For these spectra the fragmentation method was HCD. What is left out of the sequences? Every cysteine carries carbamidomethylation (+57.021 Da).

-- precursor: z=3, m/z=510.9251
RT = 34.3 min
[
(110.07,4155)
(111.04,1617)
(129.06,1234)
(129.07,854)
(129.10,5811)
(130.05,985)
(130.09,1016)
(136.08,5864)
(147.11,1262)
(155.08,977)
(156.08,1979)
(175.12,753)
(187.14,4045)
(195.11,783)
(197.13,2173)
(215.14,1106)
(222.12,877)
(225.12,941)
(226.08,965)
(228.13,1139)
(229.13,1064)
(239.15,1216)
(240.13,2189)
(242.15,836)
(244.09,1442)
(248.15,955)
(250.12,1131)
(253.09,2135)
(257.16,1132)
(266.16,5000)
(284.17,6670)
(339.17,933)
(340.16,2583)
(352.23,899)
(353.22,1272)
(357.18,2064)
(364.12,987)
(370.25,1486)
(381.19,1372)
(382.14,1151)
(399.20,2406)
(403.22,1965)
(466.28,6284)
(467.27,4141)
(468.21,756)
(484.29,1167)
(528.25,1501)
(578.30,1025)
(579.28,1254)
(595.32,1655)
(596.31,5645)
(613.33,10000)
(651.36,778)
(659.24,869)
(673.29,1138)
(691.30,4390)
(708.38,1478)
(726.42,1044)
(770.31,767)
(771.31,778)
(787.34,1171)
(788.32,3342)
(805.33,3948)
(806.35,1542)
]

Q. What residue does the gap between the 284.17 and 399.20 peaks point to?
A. Taking the difference yields 115.03, in agreement with aspartate (D), residue mass 115.03.

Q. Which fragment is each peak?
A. immonium H 110.07, y1-H2O 129.10, y1-NH3 130.09, immonium Y 136.08, y1 147.11, internal-NE-H2O 226.08, internal-LN 228.13, b2-H2O 239.15, b2-NH3 240.13, internal-QL 242.15, internal-NE 244.09, internal-DH 253.09, b2 257.16, y2-H2O 266.16, y2 284.17, internal-LNE-H2O 339.17, b3-H2O 352.23, b3-NH3 353.22, internal-LNE 357.18, internal-EDH-H2O 364.12, b3 370.25, y3-H2O 381.19, internal-EDH 382.14, y3 399.20, b4-H2O 466.28, b4 484.29, y4 528.25, b5-H2O 595.32, b5-NH3 596.31, b5 613.33, y5-H2O 673.29, y5 691.30, b6 726.42, y6-H2O 787.34, y6-NH3 788.32

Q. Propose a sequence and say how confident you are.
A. {"KQLNEINYEDHK": 0.99}

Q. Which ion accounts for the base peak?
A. The annotation at m/z 613.33 is b5, which stands for the first 5 residues (KQLNE), charge 1+.